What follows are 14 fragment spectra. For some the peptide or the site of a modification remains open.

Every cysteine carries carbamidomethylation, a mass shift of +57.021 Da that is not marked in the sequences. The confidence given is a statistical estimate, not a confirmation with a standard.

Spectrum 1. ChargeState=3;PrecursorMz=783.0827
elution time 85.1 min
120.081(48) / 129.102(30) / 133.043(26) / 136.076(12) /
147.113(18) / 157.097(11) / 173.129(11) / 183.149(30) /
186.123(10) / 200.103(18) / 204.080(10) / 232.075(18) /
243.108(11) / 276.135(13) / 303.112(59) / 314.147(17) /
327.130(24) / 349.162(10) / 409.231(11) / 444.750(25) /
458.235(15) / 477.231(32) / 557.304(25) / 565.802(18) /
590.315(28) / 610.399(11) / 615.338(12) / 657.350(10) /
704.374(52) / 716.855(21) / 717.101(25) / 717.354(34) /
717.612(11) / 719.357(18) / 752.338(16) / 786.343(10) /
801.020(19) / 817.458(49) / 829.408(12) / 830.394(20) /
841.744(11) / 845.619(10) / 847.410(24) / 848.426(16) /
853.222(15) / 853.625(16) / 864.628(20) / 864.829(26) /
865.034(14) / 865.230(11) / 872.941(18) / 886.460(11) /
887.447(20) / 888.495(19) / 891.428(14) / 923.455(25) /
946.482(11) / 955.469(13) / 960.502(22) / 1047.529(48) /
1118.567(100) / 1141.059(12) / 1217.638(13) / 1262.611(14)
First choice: TK[GG]NVFIAQNVASLQELGGSEK
Confidence: 99%
Mass error: +3.5 ppm; Explained intensity: 52%; Cleavages seen: 14 of 20
Ion assignments: y11 at 1118.567, b5 at 704.374, b6 at 817.458, F immonium at 120.081, y10 at 1047.529, y5 at 477.231, y1-18 at 129.102, y6 at 590.315, b4 at 557.304, b7(2+) at 444.750, y8 at 847.410, y9 at 960.502, y17-17(2+) at 887.447, y8-17 at 830.394, b7 at 888.495, y1 at 147.113, b9(2+) at 565.802, internal AQ at 200.103, y7 at 719.357, internal AQN at 314.147, b3 at 458.235, y12 at 1217.638, b10(2+) at 615.338, y8-18 at 829.408, b6(2+) at 409.231, internal QN at 243.108

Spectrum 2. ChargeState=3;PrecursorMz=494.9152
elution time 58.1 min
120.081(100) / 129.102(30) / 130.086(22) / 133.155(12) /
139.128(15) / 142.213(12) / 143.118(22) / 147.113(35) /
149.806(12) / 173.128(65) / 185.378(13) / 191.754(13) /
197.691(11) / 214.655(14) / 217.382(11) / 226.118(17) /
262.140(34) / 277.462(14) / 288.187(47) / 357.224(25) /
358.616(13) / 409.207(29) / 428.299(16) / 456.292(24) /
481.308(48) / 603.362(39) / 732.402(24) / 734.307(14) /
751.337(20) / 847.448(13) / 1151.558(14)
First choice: SLRVFENNNFDK
Confidence: 98%
Mass error: -1.7 ppm; Explained intensity: 61%; Cleavages seen: 7 of 11
Ion assignments: F immonium at 120.081, a2 at 173.128, b5 at 603.362, y1 at 147.113, y2 at 262.140, y1-18 at 129.102, y3 at 409.207, b3 at 357.224, b6 at 732.402, b4 at 456.292, y1-17 at 130.086, y6 at 751.337, a4 at 428.299, y6-17 at 734.307

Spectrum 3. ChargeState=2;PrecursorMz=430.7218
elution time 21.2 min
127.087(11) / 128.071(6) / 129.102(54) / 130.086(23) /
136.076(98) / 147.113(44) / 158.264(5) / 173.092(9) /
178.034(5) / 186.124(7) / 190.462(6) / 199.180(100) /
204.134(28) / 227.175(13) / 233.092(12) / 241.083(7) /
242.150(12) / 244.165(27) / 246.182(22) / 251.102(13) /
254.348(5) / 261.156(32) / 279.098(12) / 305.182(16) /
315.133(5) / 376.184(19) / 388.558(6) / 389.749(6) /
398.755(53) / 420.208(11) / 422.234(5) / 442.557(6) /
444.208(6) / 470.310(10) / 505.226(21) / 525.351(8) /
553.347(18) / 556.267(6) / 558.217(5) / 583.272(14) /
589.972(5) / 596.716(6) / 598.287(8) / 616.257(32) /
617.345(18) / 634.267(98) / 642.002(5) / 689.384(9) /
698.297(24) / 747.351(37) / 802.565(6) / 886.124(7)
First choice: LIEENDK
Confidence: 85%
Mass error: +0.4 ppm; Explained intensity: 43%; Cleavages seen: 5 of 6
Ion assignments: a2 at 199.180, y5 at 634.267, y1-18 at 129.102, y1 at 147.113, y6 at 747.351, y5-18 at 616.257, y1-17 at 130.086, y4 at 505.226, y3 at 376.184, b2 at 227.175

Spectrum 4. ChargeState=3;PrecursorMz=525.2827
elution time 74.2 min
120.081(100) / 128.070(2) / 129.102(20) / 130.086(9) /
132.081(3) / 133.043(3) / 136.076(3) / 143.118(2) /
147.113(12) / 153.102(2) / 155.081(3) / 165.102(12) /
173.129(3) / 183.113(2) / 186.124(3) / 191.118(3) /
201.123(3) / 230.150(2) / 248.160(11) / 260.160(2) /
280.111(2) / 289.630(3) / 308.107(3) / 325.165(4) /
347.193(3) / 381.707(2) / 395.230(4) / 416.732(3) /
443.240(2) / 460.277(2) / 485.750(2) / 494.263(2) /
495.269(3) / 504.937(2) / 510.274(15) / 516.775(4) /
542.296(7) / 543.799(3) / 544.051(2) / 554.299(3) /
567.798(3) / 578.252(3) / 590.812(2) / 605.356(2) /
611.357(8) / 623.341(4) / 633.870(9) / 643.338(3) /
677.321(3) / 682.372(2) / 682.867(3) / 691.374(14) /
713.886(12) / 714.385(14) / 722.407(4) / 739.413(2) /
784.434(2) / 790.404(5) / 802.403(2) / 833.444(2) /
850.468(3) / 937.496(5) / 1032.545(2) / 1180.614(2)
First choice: FCNRVLK[GG]FFTK
Confidence: 99%
Mass error: +1.8 ppm; Explained intensity: 60%; Cleavages seen: 9 of 10
Ion assignments: F immonium at 120.081, y1-18 at 129.102, y10(2+) isotope at 714.385, y1 at 147.113, y10(2+) at 713.886, y2 at 248.160, y1-17 at 130.086, y9(2+) at 633.870, y4 at 542.296, b6 at 790.404, y3 at 395.230, b7(2+) at 516.775, C(cam) immonium at 133.043, b2 at 308.107, b5 at 677.321, b4 at 578.252, b4(2+) at 289.630, y5 at 784.434, y2-18 at 230.150, b7 at 1032.545, a2 at 280.111

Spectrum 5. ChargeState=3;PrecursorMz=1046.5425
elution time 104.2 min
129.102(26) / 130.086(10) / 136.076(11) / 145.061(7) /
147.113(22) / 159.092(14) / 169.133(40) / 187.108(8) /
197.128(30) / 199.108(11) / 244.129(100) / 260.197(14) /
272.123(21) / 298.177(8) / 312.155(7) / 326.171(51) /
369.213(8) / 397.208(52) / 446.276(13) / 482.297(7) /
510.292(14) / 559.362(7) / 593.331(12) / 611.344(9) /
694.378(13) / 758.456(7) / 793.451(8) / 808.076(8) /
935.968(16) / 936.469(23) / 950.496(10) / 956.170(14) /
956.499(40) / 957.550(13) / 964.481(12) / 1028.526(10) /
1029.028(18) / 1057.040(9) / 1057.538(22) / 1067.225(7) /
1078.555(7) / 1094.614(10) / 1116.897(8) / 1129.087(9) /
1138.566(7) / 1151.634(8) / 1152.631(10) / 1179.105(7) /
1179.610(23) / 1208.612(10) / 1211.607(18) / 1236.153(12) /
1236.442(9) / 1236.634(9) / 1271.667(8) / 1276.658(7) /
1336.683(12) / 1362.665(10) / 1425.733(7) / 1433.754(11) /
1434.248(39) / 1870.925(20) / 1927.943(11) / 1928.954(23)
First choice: DVPVEALTTVK[GG]PYCNEIHAQAQLWLK
Confidence: 90%
Mass error: +1.3 ppm; Explained intensity: 24%; Cleavages seen: 10 of 25
Ion assignments: y1-18 at 129.102, y15(2+) isotope at 936.469, y1 at 147.113, y15 at 1870.925, y15(2+) at 935.968, W immonium at 159.092, y2 at 260.197, y8 at 957.550, y3 at 446.276, y12-17 at 1433.754, Y immonium at 136.076, y1-17 at 130.086, y9 at 1094.614, y16(2+) at 1057.040, a2 at 187.108, y4 at 559.362, y6 at 758.456, b3 at 312.155

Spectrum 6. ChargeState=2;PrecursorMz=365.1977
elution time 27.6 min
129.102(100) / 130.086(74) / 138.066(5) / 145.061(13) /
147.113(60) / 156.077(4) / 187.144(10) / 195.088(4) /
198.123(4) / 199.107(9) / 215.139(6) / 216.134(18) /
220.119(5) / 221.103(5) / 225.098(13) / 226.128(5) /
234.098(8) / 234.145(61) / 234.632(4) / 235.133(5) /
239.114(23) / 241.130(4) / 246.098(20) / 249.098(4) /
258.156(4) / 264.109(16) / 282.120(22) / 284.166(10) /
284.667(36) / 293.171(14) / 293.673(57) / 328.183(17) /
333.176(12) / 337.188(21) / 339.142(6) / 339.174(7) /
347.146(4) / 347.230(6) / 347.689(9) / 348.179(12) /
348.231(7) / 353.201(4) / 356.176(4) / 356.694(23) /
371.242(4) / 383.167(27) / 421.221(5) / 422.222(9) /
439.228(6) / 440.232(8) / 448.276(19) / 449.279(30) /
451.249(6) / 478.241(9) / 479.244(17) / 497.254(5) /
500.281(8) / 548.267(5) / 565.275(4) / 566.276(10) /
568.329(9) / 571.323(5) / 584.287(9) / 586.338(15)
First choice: HTSGLSK
Confidence: 45%
Ion assignments: y1-18 at 129.102, y1-17 at 130.086, y2 at 234.145, y1 at 147.113, b4 at 383.167, b2 at 239.114, y2-18 at 216.134, b5-18 at 478.241, y3 at 347.230, b2-18 at 221.103, b6-18 at 565.275

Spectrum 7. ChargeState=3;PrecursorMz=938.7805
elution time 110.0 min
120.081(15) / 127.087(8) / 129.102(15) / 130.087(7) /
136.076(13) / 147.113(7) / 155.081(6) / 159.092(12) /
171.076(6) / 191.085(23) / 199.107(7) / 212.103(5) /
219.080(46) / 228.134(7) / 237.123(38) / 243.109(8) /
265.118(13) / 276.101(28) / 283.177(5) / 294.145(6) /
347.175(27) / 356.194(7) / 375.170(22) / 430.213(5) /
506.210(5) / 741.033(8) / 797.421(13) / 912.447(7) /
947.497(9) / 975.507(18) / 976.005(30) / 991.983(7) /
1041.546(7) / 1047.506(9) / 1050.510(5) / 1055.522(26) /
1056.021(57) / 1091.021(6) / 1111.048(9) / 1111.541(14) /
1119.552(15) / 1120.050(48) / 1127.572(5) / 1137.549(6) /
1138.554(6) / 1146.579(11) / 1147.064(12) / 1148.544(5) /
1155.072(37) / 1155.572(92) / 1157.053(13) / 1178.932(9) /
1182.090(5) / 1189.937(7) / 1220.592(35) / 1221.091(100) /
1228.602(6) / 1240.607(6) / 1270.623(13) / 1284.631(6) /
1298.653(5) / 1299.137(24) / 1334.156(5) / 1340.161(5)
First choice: M[Oxidation]AGVMAQCGGLECMLNRLAGIRDFK
Confidence: 90%
Mass error: -2.5 ppm; Explained intensity: 55%; Cleavages seen: 10 of 24
Ion assignments: y20(2+) isotope at 1155.572, y18(2+) isotope at 1056.021, b2 at 219.080, y20(2+) at 1155.072, y21(2+) at 1220.592, y17(2+) isotope at 976.005, b3 at 276.101, a4 at 347.175, y18(2+) at 1055.522, a2 at 191.085, b4 at 375.170, y17(2+) at 975.507, y19(2+) at 1119.552, y1-18 at 129.102, F immonium at 120.081, y19-17(2+) isotope at 1111.541, y13(2+) at 797.421, y19-17(2+) at 1111.048, y1-17 at 130.087, y1 at 147.113, internal AGV at 228.134, b2-64 at 155.081, b3-64 at 212.103, y24(2+) at 1334.156, b5 at 506.210, internal VMAQ at 430.213

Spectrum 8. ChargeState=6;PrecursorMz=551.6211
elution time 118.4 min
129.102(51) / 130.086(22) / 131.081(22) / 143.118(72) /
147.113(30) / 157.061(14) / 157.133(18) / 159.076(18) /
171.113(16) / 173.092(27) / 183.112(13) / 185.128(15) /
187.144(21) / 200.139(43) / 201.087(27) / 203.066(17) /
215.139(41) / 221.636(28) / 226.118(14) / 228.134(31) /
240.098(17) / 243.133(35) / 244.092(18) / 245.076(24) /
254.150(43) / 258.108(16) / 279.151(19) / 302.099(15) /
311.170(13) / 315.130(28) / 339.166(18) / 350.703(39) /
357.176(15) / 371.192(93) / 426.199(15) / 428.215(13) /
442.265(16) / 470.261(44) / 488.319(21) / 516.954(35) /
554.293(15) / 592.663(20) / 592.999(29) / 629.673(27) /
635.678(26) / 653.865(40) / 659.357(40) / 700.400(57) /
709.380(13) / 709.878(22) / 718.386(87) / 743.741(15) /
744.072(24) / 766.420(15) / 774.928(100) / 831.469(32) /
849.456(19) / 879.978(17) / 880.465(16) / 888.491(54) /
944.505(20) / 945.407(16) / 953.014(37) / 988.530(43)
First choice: LEQVSSDEGIGTLAENLLEALREHPDVNKK
Confidence: 99%
Mass error: -3.5 ppm; Explained intensity: 87%; Cleavages seen: 15 of 29
Ion assignments: y13(2+) at 774.928, b3 at 371.192, y12(2+) at 718.386, internal GI-28 at 143.118, y6 at 700.400, y15(2+) at 888.491, y1-18 at 129.102, b4 at 470.261, internal QV-28 at 200.139, y17(2+) at 988.530, a2 at 215.139, y11(2+) at 653.865, y17(3+) at 659.357, y6(2+) at 350.703, y16(2+) at 953.014, b2 at 243.133, y13(3+) at 516.954, y14(2+) at 831.469, internal QV at 228.134, y1 at 147.113, y15(3+) isotope at 592.999, internal AEN at 315.130, internal AE-28 at 173.092, internal AE at 201.087, y16(3+) at 635.678, internal DE at 245.076, y1-17 at 130.086, internal GT-28 at 131.081, y12-17(2+) at 709.878, y4 at 488.319, y16-17(2+) at 944.505, y15(3+) at 592.663, y23(3+) at 849.456, internal GT at 159.076, internal EQV-18 at 339.166, internal EN at 244.092, internal LA-28 at 157.133, internal SD at 203.066, y15-17(2+) at 879.978, internal EQ-18 at 240.098, internal EQ at 258.108, internal GI at 171.113, a4 at 442.265, b9 at 945.407, internal PDVN at 426.199, internal EQV at 357.176, y13-17(2+) at 766.420, internal PDVNK at 554.293, internal DEG at 302.099, internal LA at 185.128, y12-18(2+) at 709.380, internal LAEN at 428.215

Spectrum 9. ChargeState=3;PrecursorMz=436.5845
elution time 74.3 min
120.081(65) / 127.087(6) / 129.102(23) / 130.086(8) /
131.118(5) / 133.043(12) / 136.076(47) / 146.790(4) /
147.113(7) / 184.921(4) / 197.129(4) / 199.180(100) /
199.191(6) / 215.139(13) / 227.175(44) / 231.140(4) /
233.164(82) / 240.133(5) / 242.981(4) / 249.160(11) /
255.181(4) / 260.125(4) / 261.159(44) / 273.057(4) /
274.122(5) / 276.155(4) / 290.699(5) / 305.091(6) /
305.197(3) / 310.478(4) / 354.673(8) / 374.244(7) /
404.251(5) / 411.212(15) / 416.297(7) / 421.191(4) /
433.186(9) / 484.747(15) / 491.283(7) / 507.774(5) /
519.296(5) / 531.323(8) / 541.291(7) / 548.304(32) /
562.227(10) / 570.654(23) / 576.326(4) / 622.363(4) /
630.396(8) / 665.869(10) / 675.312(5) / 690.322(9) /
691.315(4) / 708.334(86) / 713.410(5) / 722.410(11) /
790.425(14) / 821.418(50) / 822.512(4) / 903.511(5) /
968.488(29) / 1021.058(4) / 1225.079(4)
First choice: LLLFICGSKEK
Confidence: 99%
Mass error: -0.2 ppm; Explained intensity: 72%; Cleavages seen: 9 of 10
Ion assignments: a2 at 199.180, y6 at 708.334, internal LF-28 at 233.164, F immonium at 120.081, y7 at 821.418, b2 at 227.175, internal LF at 261.159, y5 at 548.304, y8 at 968.488, y1-18 at 129.102, y8(2+) at 484.747, y7(2+) at 411.212, C(cam) immonium at 133.043, y6-18 at 690.322, internal CGSK at 433.186, y1-17 at 130.086, y6(2+) at 354.673, y1 at 147.113, y9(2+) at 541.291, internal LLF at 374.244, y4 at 491.283, internal CGS at 305.091, internal IC at 274.122, y3 at 404.251, y6-17 at 691.315, y2 at 276.155, internal FIC at 421.191

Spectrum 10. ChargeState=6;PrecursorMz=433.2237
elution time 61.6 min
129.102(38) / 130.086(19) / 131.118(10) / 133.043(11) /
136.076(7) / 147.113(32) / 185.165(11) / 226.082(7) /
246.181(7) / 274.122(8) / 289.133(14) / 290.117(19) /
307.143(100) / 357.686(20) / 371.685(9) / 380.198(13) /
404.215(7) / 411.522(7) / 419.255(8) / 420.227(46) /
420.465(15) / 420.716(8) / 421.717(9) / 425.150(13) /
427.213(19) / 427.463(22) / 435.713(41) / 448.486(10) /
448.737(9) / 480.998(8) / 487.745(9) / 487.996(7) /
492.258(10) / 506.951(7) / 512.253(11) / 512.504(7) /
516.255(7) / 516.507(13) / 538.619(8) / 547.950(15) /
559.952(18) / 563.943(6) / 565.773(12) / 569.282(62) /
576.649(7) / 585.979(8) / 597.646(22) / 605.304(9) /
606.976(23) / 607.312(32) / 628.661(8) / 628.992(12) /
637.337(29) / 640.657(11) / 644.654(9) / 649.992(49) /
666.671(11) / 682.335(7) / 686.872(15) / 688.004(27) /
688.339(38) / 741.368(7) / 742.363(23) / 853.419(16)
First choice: ADRVYHQLM[Oxidation]GHRPQLENLLCK
Confidence: 99%
Mass error: -0.8 ppm; Explained intensity: 59%; Cleavages seen: 12 of 20
Ion assignments: y2 at 307.143, b14(3+) at 569.282, b16(3+) at 649.992, y3 at 420.227, b7(2+) at 435.713, y1-18 at 129.102, b17(3+) isotope at 688.339, y1 at 147.113, b15(3+) isotope at 607.312, b17(3+) at 688.004, b6 at 742.363, b15(3+) at 606.976, y1-17 at 130.086, y2-17 at 290.117, b14(2+) at 853.419, y2-18 at 289.133, b9(2+) at 565.773, C(cam) immonium at 133.043, b8(2+) at 492.258, b6(2+) at 371.685, b5 at 605.304, internal LC at 274.122, Y immonium at 136.076

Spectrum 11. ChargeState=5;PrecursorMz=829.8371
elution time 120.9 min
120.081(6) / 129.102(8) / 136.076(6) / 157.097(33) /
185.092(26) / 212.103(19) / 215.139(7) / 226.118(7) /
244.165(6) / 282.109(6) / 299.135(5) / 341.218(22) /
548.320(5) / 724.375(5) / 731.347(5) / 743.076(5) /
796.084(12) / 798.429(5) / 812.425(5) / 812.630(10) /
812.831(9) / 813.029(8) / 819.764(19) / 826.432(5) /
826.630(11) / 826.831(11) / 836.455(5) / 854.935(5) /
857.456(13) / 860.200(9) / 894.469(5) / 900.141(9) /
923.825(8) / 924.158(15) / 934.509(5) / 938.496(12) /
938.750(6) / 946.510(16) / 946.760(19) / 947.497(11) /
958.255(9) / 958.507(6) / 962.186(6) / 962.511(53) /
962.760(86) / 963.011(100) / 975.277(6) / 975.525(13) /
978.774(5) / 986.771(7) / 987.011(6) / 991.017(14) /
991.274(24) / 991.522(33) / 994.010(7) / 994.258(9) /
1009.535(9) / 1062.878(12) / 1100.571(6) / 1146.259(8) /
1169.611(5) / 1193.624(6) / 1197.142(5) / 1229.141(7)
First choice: SPNPSLLHLCGSLAQLACVEPVRLQAWLTRM[Oxidation]TTSPPK
Confidence: 90%
Mass error: +2.6 ppm; Explained intensity: 36%; Cleavages seen: 14 of 36
Ion assignments: a2 at 157.097, b2 at 185.092, y3 at 341.218, y21(3+) at 819.764, y24(3+) isotope at 924.158, y22(3+) at 857.456, y28(3+) at 1062.878, y20(3+) at 796.084, parent-17(5+) 2nd isotope at 826.831, parent-17(5+) isotope at 826.630, y36(5+) isotope at 812.630, y23(3+) at 900.141, y27(3+) at 1009.535, y36(5+) 2nd isotope at 812.831, y1-18 at 129.102, y36(5+) 3rd isotope at 813.029, y30(3+) at 1146.259, y24(3+) at 923.825, y21(2+) at 1229.141, y29(3+) at 1100.571, b3-17 at 282.109, y2 at 244.165, y20(2+) at 1193.624, b3 at 299.135, y36(5+) at 812.425, internal PSLLH at 548.320, parent-17(5+) at 826.432, b14(2+) at 724.375, y21-64(2+) at 1197.142

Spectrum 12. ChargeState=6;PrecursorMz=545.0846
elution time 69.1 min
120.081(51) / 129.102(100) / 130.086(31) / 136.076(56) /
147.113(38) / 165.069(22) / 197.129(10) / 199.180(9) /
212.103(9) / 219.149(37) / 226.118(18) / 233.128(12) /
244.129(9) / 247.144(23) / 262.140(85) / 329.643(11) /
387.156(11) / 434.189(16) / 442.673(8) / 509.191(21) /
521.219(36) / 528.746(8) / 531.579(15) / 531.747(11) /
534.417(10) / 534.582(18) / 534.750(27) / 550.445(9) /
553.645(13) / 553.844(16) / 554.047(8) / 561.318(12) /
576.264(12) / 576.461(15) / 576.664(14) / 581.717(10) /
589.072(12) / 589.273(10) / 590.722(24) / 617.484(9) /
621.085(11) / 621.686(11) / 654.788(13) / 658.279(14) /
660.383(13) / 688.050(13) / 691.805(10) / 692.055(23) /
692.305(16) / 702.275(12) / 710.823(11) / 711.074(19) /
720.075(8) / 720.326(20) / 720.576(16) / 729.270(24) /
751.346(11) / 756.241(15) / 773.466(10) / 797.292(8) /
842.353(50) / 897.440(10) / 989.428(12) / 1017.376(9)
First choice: M[Oxidation]QILVERFKPYCNFDKYDEDHSGDDK
Confidence: 90%
Mass error: +4.5 ppm; Explained intensity: 51%; Cleavages seen: 9 of 25
Ion assignments: y1-18 at 129.102, y2 at 262.140, Y immonium at 136.076, F immonium at 120.081, y1 at 147.113, y5 at 521.219, y1-17 at 130.086, parent-64(6+) 2nd isotope at 534.750, y10(2+) at 590.722, y9(2+) at 509.191, parent-64(6+) isotope at 534.582, y4 at 434.189, y6 at 658.279, internal ERFK at 561.318, y17(3+) at 702.275, y6(2+) at 329.643, y7(2+) at 387.156, parent-64(6+) at 534.417, y10-18(2+) at 581.717, y2-18 at 244.129, y9 at 1017.376, b2-64 at 212.103, y8-18(2+) at 442.673, internal PYCNFD at 797.292

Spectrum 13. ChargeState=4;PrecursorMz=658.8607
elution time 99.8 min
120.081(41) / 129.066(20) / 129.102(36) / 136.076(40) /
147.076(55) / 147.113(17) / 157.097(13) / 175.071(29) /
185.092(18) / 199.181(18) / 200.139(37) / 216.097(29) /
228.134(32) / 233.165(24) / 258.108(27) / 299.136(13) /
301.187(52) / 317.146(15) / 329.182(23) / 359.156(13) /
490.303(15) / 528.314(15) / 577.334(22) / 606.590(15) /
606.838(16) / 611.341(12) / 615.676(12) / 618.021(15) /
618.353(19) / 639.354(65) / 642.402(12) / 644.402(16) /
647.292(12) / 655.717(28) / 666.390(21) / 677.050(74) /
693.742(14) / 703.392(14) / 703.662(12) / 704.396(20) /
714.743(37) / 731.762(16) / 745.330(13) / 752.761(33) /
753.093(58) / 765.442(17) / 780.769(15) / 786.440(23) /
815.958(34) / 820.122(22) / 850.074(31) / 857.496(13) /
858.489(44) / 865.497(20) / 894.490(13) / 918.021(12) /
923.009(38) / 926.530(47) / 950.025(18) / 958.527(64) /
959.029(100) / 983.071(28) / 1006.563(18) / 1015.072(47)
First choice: SSTTNLIADVLADTINRRRVAM[Oxidation]AK
Confidence: 90%
Mass error: +0.4 ppm; Explained intensity: 62%; Cleavages seen: 11 of 23
Ion assignments: y17(2+) isotope at 959.029, y18(3+) at 677.050, y17(3+) at 639.354, y17(2+) at 958.527, y20(3+) isotope at 753.093, a2 at 147.076, y3-64 at 301.187, y18(2+) at 1015.072, y17-64(2+) at 926.530, y16(2+) at 923.009, y19(3+) at 714.743, y2-18 at 200.139, y1-18 at 129.102, y14(2+) at 815.958, y20(3+) at 752.761, b2 at 175.071, y18-64(2+) at 983.071, b3-18 at 258.108, internal TNL at 329.182, y21(3+) at 786.440, y15(3+) at 577.334, y22(3+) at 820.122, y11(2+) at 666.390, y15(2+) at 865.497, y18-17(2+) at 1006.563, y1 at 147.113, internal TTN at 317.146, internal TTN-18 at 299.136, b4-18 at 359.156, y16(3+) at 615.676

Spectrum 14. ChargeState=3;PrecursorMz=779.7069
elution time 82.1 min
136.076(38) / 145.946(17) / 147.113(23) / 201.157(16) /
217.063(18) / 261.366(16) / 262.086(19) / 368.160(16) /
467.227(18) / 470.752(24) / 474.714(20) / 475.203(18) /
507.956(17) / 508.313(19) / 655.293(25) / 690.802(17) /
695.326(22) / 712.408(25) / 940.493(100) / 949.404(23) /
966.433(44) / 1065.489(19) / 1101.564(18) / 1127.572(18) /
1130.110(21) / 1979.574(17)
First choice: QMQRQMYVM[Oxidation]NAPMGFYVVK
Confidence: 90%
Mass error: +2.2 ppm; Explained intensity: 75%; Cleavages seen: 6 of 18
Ion assignments: y8 at 940.493, b7 at 966.433, Y immonium at 136.076, b5-17 at 655.293, y6 at 712.408, y8(2+) at 470.752, y1 at 147.113, b7-17 at 949.404, internal PMGFYV at 695.326, b7-18(2+) at 474.714, internal M[Oxidation]N at 262.086, y4 at 508.313, b8 at 1065.489, internal GFYV at 467.227, b7-17(2+) at 475.203, b11-17(2+) at 690.802, internal GFY at 368.160

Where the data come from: The proteins had been digested by trypsin. Precursors were fragmented using HCD; instrument: Orbitrap Exploris 480.